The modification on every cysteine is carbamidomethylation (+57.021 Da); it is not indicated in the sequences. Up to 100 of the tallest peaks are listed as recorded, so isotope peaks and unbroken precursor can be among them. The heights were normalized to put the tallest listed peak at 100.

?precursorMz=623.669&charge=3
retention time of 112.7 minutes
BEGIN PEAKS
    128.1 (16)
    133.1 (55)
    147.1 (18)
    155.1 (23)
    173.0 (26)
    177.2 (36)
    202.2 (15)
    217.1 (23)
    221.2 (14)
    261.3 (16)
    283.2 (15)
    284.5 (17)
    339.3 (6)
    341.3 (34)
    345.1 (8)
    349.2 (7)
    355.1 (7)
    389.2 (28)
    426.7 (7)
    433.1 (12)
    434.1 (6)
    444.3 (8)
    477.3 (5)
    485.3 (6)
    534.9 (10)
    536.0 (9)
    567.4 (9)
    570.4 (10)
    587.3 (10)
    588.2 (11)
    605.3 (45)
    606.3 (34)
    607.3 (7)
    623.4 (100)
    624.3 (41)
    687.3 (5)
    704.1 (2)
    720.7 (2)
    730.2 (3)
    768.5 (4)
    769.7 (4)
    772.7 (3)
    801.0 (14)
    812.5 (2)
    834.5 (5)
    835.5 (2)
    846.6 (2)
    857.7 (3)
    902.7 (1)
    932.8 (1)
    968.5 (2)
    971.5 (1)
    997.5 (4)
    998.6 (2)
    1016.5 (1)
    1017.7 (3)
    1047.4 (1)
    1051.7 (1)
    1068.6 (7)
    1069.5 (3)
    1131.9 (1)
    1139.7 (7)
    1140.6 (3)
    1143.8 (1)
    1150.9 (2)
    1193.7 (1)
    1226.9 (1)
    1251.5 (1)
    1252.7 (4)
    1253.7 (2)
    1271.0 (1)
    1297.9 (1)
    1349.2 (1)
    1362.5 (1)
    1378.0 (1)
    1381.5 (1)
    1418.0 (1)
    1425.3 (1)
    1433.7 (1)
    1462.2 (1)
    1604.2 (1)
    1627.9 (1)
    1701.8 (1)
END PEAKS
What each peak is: 444.3 y4, 687.3 y6 +DK, 834.5 y7 +F, 997.5 y8 +Y, 1068.6 y9 +A, 534.9 y9^2, 1139.7 y10 +A, 570.4 y10^2, 1252.7 y11 +L, 772.7 y13^2 +YQ, 801.0 y14^2 +G, 857.7 y15^2 +L, 730.2 b6, 812.5 b14^2, 1017.7 b9-H2O, 128.1 a1, 835.5 y7+i, 998.6 y8+i, 1069.5 y9+i, 1140.6 y10+i, 1253.7 y11+i
Top candidate: (ac)-LLGYQLAAYFDKPTAR (unlikely)
Observed mass: 1867.985 Da

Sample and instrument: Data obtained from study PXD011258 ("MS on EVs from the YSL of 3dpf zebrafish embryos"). The sample originates from Danio rerio. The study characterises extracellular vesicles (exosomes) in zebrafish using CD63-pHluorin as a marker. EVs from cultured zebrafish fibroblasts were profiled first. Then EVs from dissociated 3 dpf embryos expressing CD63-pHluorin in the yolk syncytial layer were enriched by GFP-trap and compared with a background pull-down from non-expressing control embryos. The digest was prepared with trypsin. Spectra were recorded on LTQ Orbitrap using HCD fragmentation. Fragment m/z values are accurate only to about 0.5.